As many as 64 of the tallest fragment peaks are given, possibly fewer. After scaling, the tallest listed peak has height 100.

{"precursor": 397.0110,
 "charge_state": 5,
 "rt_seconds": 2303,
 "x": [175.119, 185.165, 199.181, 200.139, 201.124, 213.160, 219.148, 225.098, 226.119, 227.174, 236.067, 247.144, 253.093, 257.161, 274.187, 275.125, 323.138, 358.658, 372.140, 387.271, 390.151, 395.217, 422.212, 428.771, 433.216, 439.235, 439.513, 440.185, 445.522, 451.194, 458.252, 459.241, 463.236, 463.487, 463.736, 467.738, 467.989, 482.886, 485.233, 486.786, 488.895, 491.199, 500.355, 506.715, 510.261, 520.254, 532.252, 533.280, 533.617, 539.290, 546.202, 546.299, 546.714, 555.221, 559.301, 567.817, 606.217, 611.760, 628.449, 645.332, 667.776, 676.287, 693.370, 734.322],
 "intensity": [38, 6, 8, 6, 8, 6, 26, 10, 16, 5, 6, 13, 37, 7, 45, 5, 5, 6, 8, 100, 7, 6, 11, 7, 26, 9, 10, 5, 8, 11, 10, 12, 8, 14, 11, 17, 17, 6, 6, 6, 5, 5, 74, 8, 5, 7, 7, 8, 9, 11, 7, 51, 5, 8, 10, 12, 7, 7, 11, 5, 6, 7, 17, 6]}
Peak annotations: [(175.119, "y1"), (274.187, "y2"), (387.271, "y3"), (500.355, "y4"), (628.449, "y5"), (428.771, "y7²⁺"), (567.817, "y9²⁺"), (539.290, "y13³⁺"), (257.161, "y2-NH3"), (559.301, "y9-NH3²⁺"), (611.760, "b10-NH3²⁺"), (201.124, "a2"), (390.151, "internal-DHH"), (491.199, "internal-DHHT")]
Likeliest peptide: IDHHTDKYDNNKLIVR
ID confidence: 0.99
Modified residues: none
Calculated mass: 1980.0177 Da
Precursor mass error: +0.5 ppm
Share of listed intensity explained: 39%
Cleavages seen: 8 of 15
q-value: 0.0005
Observed mass: 1980.019 Da

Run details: Derived from Mus musculus. The proteins underwent trypsin digestion. Note that the data were acquired on Orbitrap Exploris 480 with HCD fragmentation.